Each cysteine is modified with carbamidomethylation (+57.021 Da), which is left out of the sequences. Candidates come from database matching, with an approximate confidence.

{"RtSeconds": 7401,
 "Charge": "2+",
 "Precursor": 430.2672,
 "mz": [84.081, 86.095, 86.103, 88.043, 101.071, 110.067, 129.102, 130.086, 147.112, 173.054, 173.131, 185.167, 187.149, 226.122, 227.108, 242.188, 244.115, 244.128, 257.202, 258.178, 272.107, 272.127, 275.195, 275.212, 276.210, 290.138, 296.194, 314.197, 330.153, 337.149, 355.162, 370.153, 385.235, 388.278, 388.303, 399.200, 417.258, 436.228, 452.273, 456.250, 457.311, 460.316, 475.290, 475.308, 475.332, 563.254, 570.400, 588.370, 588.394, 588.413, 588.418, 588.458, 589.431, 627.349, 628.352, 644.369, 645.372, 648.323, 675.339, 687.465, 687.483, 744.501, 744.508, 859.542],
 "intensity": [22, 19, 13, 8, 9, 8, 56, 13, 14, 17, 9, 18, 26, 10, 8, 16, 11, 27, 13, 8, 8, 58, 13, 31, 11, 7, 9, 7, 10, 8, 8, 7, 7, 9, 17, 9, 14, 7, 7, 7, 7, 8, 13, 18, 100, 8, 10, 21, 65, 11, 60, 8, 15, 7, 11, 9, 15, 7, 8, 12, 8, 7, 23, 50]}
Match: DGVISIKK - high
PTMs: none
Calculated mass: 858.5175 Da
Mass error: +2.8 ppm
Matched intensity: 46%
Backbone bonds with an ion: 7 of 7
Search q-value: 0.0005
Observed mass: 858.520 Da
Residues whose order the peaks leave open: none
Ions assigned:
84.081  imm K-NH3
86.095  imm L/I
88.043  a1
129.102  y1-H2O
130.086  y1-NH3
147.112  y1
173.054  b2
244.128  a3
257.202  y2-H2O
258.178  y2-NH3
272.127  b3
275.212  y2
388.303  y3
457.311  y4-H2O
475.332  y4
570.400  y5-H2O
588.413  y5
687.483  y6
744.501  y7
859.542  parent

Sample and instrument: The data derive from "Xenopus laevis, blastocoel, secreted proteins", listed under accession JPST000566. Sample source (organism): Xenopus laevis. Cleaved with trypsin.